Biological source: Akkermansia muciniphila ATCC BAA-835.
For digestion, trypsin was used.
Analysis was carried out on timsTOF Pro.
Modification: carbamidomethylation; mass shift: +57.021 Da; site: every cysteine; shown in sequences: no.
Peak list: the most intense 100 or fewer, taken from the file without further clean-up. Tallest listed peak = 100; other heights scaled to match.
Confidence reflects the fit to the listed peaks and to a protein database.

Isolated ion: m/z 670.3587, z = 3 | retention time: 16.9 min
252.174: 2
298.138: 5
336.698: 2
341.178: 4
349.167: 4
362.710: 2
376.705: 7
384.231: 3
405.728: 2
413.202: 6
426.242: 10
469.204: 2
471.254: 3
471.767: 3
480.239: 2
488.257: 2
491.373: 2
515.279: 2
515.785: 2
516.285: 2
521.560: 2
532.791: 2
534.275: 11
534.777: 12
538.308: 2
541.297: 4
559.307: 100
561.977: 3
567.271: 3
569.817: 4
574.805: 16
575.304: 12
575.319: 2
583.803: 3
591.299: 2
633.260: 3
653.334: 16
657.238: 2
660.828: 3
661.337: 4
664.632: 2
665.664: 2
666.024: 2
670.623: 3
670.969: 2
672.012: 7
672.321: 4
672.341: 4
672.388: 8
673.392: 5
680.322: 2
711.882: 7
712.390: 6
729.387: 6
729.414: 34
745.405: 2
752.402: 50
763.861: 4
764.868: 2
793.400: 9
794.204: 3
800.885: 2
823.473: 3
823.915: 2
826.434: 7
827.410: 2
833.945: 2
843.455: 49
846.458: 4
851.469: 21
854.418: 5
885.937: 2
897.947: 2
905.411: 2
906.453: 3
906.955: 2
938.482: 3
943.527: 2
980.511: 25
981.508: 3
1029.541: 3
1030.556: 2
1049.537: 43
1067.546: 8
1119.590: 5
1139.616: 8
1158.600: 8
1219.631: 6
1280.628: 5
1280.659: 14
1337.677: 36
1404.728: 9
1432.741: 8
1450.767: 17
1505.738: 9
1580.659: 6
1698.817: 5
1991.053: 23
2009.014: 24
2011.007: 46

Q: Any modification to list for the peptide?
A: No.

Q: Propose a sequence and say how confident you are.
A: AGVRPGDVVESVNGIPLDSK
Match probability: 99%

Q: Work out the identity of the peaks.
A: 349.167: y3; 559.307: y5; 672.388: y6; 336.698: y6^2; 729.414: y7; 843.455: y8; 471.767: y9^2; 1029.541: y10; 515.279: y10^2; 1158.600: y11; 384.231: b4; 538.308: b6; 653.334: b7; 752.402: b8; 376.705: b8^2; 851.469: b9; 426.242: b9^2; 980.511: b10; 1067.546: b11; 534.275: b11^2; 583.803: b12^2; 1280.659: b13; 1337.677: b14; 1450.767: b15; 541.297: y5-18; 826.434: y8-17; 1049.537: b11-18; 574.805: b12-18^2; 660.828: b14-17^2; 1432.741: b15-18; 823.473: a9; 413.202: PLDS internal; 515.785: y10^2 isotope; 516.285: y10^2 2nd isotope; 534.777: b11^2 isotope; 575.304: b12-18^2 isotope; 673.392: y6 isotope; 981.508: b10 isotope

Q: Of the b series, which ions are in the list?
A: b4, b6, b7, b8, b9, b10, b11, b12, b13, b14 and b15.

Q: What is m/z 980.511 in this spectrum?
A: You are looking at b10 at m/z 980.511, which corresponds to the first 10 residues (AGVRPGDVVE), charge 1+.